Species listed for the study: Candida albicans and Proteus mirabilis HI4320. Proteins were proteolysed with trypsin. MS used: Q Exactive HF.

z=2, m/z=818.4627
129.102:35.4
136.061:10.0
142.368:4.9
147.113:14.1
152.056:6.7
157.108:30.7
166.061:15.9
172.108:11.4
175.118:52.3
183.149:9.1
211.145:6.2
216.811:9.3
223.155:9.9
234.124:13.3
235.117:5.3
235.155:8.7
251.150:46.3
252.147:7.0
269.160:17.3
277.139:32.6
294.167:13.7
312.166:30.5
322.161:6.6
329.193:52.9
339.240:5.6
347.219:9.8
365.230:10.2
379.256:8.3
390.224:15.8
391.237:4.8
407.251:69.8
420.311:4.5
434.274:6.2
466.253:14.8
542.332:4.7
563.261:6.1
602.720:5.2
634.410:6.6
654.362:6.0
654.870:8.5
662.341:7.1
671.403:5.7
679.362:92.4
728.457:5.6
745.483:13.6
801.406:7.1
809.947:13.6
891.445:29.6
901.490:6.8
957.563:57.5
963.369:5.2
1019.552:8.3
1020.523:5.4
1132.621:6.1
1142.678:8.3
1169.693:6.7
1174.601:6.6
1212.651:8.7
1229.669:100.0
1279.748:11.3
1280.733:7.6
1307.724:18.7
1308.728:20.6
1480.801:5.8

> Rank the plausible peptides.
IHRPLKPDNVHPGR [0.99]

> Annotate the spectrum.
157.108,y1-H2O
175.118,y1
183.149,internal PL-CO
211.145,internal PL
223.155,a2
235.117,internal HP
251.150,b2
294.167,internal HR
312.166,y3-NH3
329.193,y3
339.240,internal PLK
379.256,a3
390.224,b3-NH3
407.251,b3
466.253,y4
563.261,internal PDNVH
654.362,b11²⁺
662.341,y6-NH3
679.362,y6
728.457,b6-NH3
745.483,b6
809.947,precursor-NH3²⁺
891.445,y8
957.563,b8
1132.621,y10
1212.651,y11-NH3
1229.669,y11
1307.724,b11
1308.728,b11 isotope

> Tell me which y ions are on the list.
y1, y3, y4, y6, y8, y10 and y11.

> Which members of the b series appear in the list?
b2, b3, b6, b8 and b11.

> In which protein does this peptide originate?
Putative glucose-6-phosphate 1-epimerase (PMI1505, B4EXT8, Proteus mirabilis), residues 267 to 280.

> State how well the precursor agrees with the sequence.
Referenced to the computed m/z of 818.4631, the error is -0.5 ppm.